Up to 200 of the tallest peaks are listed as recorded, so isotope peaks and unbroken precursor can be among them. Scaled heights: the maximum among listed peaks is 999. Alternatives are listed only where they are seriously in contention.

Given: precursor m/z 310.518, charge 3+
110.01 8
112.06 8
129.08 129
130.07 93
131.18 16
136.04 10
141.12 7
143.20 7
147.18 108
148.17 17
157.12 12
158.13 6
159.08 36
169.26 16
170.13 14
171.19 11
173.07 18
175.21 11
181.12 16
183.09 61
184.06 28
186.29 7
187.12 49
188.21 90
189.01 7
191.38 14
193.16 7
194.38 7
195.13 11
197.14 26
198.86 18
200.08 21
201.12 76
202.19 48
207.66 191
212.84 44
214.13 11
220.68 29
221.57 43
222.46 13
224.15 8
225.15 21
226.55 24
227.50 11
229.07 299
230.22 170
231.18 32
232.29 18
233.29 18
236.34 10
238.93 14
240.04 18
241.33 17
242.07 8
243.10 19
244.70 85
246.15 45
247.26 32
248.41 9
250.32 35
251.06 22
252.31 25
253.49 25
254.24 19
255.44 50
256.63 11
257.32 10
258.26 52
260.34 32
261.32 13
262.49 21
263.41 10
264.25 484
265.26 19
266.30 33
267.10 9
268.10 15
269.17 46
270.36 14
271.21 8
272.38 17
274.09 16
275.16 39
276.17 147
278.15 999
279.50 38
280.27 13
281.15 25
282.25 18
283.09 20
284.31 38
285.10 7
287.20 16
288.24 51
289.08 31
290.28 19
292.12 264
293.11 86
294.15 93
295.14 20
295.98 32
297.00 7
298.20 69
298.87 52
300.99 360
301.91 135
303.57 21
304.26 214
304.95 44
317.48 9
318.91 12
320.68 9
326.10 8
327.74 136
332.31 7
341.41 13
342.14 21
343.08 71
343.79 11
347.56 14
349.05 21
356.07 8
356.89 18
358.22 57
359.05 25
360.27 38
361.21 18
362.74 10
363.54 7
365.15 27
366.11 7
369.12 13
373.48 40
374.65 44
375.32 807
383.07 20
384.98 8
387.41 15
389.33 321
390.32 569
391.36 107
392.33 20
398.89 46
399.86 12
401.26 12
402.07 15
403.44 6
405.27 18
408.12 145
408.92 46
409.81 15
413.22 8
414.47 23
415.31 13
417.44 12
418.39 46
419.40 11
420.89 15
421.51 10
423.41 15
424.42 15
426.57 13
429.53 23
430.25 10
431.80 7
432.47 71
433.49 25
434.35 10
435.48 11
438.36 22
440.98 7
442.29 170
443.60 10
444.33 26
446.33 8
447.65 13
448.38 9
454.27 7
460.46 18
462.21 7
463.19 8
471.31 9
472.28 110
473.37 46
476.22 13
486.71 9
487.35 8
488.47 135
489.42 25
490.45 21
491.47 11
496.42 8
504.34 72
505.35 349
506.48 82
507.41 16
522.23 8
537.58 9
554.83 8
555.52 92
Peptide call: GREVLVEK
Match probability: 99%
PTMs: none
Formula: C40H72N12O13
Monoisotopic mass: 928.5342 Da
Bond coverage: 5 of 7
Source protein: Small ribosomal subunit protein uS12 (rpsL, Q8A472)
Protein positions: 11-18
Neutral mass: 928.532 Da
Order not fixed by the main ion series: G1-E3
Peak identities:
| m/z | ion |
|---|---|
| 147.18 | y1 |
| 276.17 | y2 |
| 375.32 | y3 |
| 188.21 | y3++ |
| 488.47 | y4 |
| 244.70 | y4++ |
| 294.15 | y5++ |
| 442.29 | b4 |
| 555.52 | b5 |
| 278.15 | b5++ |
| 327.74 | b6++ |
| 489.42 | y4 M+1 |

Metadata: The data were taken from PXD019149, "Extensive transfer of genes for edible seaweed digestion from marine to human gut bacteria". The sample is from Bacteroides thetaiotaomicron. Sample details: strain: 3731. The protease here was trypsin. Run on LTQ Orbitrap Classic, fragmented with CID. The fragment scans are low resolution (about ±0.5 m/z).